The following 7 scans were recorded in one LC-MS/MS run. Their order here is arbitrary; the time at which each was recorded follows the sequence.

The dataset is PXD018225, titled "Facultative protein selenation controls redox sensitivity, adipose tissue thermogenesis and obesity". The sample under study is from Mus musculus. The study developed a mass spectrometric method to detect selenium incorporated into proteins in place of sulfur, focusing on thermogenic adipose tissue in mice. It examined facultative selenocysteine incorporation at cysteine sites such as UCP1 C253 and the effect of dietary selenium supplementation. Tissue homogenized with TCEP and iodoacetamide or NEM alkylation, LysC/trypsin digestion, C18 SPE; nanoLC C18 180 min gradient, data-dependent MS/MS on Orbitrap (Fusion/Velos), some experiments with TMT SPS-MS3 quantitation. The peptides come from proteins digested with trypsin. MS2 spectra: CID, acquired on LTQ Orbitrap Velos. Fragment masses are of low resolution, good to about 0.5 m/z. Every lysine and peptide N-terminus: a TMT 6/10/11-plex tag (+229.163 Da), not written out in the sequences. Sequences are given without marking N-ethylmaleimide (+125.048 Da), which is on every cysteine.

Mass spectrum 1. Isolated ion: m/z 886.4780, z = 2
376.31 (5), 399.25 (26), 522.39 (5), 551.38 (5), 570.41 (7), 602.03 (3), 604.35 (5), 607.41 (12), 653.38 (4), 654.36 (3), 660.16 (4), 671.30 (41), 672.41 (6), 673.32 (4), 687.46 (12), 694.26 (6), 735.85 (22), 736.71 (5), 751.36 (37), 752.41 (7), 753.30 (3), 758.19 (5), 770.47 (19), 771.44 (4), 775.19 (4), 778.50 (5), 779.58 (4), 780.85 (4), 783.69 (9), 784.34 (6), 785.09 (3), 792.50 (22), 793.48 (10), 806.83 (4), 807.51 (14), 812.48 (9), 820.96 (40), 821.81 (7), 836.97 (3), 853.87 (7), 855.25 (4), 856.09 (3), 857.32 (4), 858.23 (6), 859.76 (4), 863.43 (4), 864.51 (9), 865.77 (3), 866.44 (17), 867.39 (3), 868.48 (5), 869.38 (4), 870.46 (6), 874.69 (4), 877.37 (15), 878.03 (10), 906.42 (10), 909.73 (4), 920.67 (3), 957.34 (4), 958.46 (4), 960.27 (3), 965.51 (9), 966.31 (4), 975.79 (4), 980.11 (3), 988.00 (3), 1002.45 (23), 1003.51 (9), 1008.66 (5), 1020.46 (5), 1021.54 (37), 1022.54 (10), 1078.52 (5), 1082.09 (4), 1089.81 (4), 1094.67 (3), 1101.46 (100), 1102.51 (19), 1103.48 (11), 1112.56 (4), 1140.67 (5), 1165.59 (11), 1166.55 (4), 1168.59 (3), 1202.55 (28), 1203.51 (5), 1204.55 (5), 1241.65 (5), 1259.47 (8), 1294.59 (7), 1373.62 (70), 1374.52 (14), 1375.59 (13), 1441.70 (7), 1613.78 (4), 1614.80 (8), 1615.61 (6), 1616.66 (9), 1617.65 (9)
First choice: TFESLVDFCK 0.99
Marked peaks:
y1 376.31
y2 604.35
b3 607.41
y3 751.36
y3+i 752.41
b5 807.51
y4 866.44
y4+i 867.39
prec-18^2 877.37
b6 906.42
y5 965.51
b7 1021.54
b7+i 1022.54
y6 1078.52
y7 1165.59
y7+i 1166.55
b8 1168.59
y8 1294.59
y9 1441.70
Eluted at 109.2 min

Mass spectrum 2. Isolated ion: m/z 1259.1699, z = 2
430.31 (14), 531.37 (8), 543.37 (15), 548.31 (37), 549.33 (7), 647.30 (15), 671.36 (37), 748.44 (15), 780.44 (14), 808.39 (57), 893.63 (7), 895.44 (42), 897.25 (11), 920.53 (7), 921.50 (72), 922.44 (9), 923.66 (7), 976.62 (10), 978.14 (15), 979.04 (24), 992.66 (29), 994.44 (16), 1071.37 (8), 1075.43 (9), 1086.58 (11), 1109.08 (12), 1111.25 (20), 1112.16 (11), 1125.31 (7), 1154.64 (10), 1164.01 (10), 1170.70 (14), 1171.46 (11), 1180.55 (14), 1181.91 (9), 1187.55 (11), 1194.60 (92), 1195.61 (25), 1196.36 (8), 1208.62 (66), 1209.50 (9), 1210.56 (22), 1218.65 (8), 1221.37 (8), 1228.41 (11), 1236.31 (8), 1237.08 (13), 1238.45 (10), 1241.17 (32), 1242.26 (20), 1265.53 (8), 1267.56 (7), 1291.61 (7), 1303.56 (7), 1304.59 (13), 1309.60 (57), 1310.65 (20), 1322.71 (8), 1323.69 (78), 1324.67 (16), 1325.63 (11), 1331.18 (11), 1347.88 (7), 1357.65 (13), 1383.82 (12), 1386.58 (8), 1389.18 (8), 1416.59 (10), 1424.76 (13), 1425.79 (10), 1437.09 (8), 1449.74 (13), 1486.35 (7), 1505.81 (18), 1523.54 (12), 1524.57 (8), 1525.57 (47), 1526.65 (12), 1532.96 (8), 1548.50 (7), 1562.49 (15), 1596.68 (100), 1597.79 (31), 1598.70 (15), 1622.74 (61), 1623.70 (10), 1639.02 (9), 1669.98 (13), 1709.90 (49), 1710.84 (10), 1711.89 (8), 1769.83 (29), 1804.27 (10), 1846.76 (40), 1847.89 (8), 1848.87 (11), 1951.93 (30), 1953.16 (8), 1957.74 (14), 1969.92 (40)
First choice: AELQHIATDDSLVFTVPEFR 0.99
Marked peaks:
b2 430.31
b3 543.37
y4 548.31
y4+i 549.33
y5 647.30
b4 671.36
y6 748.44
a5 780.44
b5 808.39
a6 893.63
y7 895.44
b6 921.50
b6+i 922.44
b7 992.66
y8 994.44
b8-18 1075.43
y19^2 1109.08
a9 1180.55
y10 1194.60
y10+i 1195.61
b9 1208.62
b9+i 1209.50
y11-18 1291.61
y11 1309.60
y11+i 1310.65
b10 1323.69
b10+i 1324.67
y12 1424.76
y12+i 1425.79
b12-18 1505.81
y13 1525.57
y13+i 1526.65
y14 1596.68
y14+i 1597.79
b13 1622.74
b13+i 1623.70
y15 1709.90
y15+i 1710.84
b14 1769.83
y16 1846.76
y16+i 1847.89
b16-18 1951.93
b16 1969.92
Eluted at 98.0 min

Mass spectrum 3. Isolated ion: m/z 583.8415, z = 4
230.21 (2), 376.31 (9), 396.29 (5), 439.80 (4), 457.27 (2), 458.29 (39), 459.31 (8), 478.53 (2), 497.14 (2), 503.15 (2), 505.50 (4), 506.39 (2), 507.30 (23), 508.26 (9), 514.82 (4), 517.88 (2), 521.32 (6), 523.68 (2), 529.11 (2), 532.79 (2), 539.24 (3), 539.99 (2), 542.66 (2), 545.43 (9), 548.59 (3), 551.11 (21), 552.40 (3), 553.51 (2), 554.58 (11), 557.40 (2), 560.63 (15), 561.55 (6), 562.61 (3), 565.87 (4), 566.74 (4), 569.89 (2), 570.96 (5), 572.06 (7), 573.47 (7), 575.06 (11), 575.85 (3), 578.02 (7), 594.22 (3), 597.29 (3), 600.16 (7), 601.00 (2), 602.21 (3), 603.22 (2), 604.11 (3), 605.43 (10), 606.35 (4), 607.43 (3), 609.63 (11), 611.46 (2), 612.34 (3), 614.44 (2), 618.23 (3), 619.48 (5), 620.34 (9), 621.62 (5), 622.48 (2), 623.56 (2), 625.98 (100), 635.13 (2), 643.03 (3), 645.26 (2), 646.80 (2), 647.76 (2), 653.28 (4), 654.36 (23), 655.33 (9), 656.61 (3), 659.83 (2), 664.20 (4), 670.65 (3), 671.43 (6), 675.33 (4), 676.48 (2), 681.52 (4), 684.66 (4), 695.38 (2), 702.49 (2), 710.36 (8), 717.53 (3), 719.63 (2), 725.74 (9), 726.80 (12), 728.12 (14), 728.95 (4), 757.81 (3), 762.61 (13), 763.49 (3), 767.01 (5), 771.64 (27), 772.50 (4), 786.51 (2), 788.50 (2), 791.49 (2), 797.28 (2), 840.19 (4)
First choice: IDPEKLSVNSHFMK 0.99
Marked peaks:
y1 376.31
b2 458.29
b2+i 459.31
y2 507.30
y2+i 508.26
b11^3 560.63
b12^3 609.63
y12^3 625.98
y3 654.36
y3+i 655.33
b9^2 728.12
b10-18^2 762.61
b10^2 771.64
Eluted at 49.4 min

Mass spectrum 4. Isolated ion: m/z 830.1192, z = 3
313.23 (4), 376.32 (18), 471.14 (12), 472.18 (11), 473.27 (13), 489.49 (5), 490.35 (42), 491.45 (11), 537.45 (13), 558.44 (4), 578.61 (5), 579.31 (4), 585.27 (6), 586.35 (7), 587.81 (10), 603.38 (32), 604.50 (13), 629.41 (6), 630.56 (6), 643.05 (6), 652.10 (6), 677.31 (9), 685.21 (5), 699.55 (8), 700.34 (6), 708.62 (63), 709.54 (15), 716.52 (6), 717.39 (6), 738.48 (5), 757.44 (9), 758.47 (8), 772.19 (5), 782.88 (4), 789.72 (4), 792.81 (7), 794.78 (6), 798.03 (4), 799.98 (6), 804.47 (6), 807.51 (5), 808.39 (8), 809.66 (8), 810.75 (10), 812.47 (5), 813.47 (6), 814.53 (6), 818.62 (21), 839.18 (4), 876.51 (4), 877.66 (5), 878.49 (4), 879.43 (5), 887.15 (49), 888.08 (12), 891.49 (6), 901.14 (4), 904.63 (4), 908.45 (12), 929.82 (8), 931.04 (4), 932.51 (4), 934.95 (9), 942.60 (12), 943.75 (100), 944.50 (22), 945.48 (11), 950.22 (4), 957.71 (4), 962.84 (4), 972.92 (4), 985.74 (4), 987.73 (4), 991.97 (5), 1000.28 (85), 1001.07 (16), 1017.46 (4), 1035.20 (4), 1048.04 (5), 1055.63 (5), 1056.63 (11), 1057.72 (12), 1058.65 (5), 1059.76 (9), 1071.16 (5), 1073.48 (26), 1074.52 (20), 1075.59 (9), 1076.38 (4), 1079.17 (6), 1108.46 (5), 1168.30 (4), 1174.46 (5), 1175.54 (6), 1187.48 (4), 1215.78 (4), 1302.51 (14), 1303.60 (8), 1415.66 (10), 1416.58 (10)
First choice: QLSAQGQMTQLCELINK 0.99
Marked peaks:
y1 376.32
b2 471.14
y2-17 473.27
y2 490.35
y2+i 491.45
b8^2 or y6^2 537.45
b3 558.44
y3-17 586.35
b9^2 587.81
y3 603.38
y3+i 604.50
b4 629.41
y9^2 or b11^2 708.62
y4 716.52
b5 757.44
b13^2 887.15
b7 942.60
b14^2 943.75
b15^2 1000.28
y6 or b8 1073.48
b9 1174.46
b10 1302.51
b10+i 1303.60
b11 or y9 1415.66
Eluted at 109.6 min

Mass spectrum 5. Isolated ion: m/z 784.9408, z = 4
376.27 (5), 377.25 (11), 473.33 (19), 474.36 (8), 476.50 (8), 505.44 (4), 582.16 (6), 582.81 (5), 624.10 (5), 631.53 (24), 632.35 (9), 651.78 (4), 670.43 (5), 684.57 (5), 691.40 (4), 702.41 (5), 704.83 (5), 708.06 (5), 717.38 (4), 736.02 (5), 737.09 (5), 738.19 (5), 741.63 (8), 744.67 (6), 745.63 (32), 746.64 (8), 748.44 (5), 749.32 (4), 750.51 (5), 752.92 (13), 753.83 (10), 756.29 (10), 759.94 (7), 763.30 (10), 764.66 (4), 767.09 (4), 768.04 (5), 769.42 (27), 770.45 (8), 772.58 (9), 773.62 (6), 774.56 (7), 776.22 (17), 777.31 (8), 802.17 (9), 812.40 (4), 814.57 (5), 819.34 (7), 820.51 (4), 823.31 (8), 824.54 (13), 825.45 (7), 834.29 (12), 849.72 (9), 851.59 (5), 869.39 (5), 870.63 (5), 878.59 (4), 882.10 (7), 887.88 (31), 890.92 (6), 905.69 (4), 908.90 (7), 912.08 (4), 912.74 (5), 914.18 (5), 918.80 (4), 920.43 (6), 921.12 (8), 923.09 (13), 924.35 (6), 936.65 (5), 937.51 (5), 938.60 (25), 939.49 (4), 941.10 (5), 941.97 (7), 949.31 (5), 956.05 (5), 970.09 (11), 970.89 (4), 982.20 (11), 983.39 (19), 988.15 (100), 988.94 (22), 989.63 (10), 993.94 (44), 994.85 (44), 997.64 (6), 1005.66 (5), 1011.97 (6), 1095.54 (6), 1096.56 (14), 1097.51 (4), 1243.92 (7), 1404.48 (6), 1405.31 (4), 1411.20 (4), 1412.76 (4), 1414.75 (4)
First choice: FVPEKSDIDLLEEHKHELDR 0.99
Marked peaks:
b1 377.25
b2 476.50
b7^2 631.53
b4 702.41
b9^2 745.63
y10^2 768.04
b10^2 802.17
y11^2 824.54
b11-18^2 or y17-18^3 849.72
y18^3 887.88
b12^2 923.09
y13^2 938.60
Eluted at 48.5 min

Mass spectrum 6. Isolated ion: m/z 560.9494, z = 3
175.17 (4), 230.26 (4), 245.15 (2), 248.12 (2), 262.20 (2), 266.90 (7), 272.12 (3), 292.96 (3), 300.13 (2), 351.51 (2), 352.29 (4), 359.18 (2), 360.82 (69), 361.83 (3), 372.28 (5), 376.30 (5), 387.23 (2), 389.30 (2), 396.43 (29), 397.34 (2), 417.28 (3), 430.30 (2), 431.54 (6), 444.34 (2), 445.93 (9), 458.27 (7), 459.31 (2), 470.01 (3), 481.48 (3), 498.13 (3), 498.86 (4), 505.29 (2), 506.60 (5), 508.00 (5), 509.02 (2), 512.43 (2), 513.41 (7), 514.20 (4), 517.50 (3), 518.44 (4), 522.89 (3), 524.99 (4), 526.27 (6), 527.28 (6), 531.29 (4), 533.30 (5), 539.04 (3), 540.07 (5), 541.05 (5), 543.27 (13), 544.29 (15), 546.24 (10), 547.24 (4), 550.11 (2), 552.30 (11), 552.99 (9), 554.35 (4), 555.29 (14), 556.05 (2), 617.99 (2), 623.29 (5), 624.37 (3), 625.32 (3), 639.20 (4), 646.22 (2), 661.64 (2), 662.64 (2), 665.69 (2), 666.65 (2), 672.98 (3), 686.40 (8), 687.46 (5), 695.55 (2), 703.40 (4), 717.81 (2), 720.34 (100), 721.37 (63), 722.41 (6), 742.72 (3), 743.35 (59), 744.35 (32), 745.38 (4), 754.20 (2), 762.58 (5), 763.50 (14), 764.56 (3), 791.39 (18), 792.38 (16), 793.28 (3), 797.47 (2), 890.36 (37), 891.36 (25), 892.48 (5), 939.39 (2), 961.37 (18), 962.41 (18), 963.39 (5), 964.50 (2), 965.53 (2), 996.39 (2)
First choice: EVCGFAPYERR 0.90
Marked peaks:
y1 175.17
b1 359.18
y5^2 360.82
y6^2 396.43
b5^2 445.93
b2 458.27
b2+i 459.31
prec-18^3 555.29
y4 623.29
b3 686.40
y5 720.34
b4 743.35
b4+i 744.35
y6 791.39
b5 890.36
b5+i 891.36
b6 961.37
Eluted at 24.8 min

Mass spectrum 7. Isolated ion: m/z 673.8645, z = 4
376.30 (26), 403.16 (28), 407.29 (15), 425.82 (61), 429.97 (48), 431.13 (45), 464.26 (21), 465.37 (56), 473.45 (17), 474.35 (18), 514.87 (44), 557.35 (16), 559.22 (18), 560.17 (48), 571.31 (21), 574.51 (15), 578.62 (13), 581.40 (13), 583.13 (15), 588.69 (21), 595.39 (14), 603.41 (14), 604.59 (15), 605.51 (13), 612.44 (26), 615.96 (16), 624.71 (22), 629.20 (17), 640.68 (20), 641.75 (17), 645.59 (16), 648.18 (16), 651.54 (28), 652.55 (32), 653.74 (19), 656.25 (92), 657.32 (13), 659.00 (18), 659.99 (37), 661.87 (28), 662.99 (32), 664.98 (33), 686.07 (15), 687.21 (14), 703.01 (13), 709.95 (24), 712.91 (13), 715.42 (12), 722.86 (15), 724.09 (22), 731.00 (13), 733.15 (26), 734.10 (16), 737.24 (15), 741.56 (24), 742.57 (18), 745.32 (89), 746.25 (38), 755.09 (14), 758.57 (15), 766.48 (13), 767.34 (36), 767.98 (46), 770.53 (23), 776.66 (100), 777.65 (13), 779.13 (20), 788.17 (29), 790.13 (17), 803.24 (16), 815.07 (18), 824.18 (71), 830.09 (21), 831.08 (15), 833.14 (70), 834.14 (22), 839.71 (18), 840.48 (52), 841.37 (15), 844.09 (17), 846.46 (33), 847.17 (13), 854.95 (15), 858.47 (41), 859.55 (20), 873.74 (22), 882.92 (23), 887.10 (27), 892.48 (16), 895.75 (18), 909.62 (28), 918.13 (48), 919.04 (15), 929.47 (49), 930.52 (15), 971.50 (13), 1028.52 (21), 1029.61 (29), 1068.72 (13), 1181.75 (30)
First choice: TVEDAIAVLSVAEEADRHPERR 0.99
Marked peaks:
y6^2 425.82
y4 557.35
b3 559.22
y12^2 733.15
b5 745.32
b5+i 746.25
y13^2 776.66
y14^2 833.14
b6-18 or b21^3 840.48
b6 858.47
b6+i 859.55
y16^2 918.13
b7 929.47
b7+i 930.52
b8 1028.52
b18^2 1068.72
y21^2 or b20^2 1181.75
Eluted at 60.5 min